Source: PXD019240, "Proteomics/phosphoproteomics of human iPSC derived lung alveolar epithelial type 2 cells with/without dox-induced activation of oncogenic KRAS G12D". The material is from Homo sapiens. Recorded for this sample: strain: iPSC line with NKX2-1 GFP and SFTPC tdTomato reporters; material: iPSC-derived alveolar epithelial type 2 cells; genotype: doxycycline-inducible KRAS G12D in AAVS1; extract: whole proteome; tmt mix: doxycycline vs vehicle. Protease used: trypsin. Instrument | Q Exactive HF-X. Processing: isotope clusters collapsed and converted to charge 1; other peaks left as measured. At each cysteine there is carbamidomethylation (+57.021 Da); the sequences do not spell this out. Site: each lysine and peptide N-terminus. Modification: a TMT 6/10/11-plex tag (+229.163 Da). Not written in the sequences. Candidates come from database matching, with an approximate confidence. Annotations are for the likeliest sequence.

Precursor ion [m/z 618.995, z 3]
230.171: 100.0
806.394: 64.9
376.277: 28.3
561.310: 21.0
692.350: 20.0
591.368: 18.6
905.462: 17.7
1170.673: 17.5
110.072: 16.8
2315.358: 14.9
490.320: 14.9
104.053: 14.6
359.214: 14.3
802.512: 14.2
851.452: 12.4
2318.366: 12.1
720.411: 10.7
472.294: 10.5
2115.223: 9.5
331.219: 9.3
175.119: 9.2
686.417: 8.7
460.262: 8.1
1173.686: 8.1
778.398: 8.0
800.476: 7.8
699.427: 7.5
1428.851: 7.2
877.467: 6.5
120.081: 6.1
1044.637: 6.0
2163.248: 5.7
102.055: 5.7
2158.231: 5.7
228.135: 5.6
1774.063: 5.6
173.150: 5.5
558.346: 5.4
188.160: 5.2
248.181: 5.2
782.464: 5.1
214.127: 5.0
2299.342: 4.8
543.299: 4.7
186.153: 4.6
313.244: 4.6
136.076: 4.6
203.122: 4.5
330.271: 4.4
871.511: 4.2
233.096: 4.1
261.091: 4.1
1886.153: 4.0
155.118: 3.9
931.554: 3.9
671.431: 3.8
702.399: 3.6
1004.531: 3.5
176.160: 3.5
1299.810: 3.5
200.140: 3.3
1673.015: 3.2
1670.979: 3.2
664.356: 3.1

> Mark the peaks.
* 376.28 = y1
* 490.32 = y2
* 591.37 = y3
* 720.41 = y4
* 851.45 = y5
* 331.22 = b1
* 460.26 = b2
* 561.31 = b3
* 692.35 = b4
* 806.39 = b5
* 905.46 = b6
* 1004.53 = b7
* 702.40 = y4-H2O
* 543.30 = b3-H2O
* 664.36 = a4
* 778.40 = a5
* 877.47 = a6
* 102.06 = E immonium
* 104.05 = M immonium
* 230.17 = tag ion

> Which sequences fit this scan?
TETMNVVMETNK
Confidence: 99%